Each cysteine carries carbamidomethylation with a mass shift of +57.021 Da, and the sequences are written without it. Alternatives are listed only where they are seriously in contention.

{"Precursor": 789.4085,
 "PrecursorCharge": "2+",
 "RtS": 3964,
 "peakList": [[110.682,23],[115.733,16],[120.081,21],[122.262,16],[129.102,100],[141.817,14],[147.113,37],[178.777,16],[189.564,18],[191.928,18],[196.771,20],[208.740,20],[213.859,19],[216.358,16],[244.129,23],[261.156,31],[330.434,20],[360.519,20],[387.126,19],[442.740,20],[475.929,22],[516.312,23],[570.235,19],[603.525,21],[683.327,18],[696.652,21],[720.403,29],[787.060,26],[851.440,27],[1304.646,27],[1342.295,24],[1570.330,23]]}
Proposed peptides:
#1 KQQQDVMGFLAANK: good
Modified residues: none
Calculated monoisotopic mass: 1576.8032 Da
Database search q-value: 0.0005
Protein: SH3 domain-binding glutamic acid-rich-like protein (A0A8C4HU80)
Position in protein: 9-22
Taxon: Dicentrarchus labrax
Labelled peaks: 147.11: y1+ | 261.16: y2+ | 516.31: y5+ | 720.40: y7+ | 851.44: y8+ | 129.10: y1-H2O+ | 244.13: y2-NH3+ | 120.08: F immonium

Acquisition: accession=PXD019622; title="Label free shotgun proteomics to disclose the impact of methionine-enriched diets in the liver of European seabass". The material is from Dicentrarchus labrax. European seabass juveniles were fed plant-based diets with four dietary methionine levels (0.77%, 1%, 1.36% and 1.66% w/w; 1% is the reference diet) for 85 days in triplicate tanks. Liver proteomes of three fish per tank (nine per diet) were compared by label-free shotgun proteomics to assess the hepatic response to methionine supplementation. Proteins were cut into peptides with trypsin. Spectrometer: Q Exactive.